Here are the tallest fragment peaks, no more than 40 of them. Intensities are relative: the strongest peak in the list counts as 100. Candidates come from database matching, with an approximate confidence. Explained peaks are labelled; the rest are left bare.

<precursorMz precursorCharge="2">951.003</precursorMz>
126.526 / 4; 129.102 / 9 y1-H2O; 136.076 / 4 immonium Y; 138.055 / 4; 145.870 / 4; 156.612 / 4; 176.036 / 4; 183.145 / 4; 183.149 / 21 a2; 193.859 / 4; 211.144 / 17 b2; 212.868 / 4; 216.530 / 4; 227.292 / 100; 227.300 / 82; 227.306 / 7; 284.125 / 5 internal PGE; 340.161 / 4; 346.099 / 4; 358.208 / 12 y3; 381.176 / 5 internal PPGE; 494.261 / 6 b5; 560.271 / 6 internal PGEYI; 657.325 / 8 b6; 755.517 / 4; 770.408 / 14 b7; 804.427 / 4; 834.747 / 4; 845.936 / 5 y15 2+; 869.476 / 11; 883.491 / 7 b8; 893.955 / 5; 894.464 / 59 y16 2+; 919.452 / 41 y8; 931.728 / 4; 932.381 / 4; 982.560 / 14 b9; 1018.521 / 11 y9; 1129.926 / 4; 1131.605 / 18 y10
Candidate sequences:
  LPPGEYILVPSTFEPNK - 0.99
Modifications: none
Theoretical neutral mass: 1899.9982 Da
Bond coverage: 8 of 16
Source protein: Calpain-2 catalytic subunit (CAPN2, P17655)
Protein's organism: Homo sapiens
Neutral mass: 1899.991 Da
Residues the ladder does not order: P3-E5, P10-E14, P15-K17

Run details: Taxon: Homo sapiens. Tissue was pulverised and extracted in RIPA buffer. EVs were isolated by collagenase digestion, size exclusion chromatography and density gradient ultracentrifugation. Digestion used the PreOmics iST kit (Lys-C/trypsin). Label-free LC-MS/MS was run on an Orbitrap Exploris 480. Digestion was done with trypsin. Recorded with HCD fragmentation (instrument: Orbitrap Exploris 480).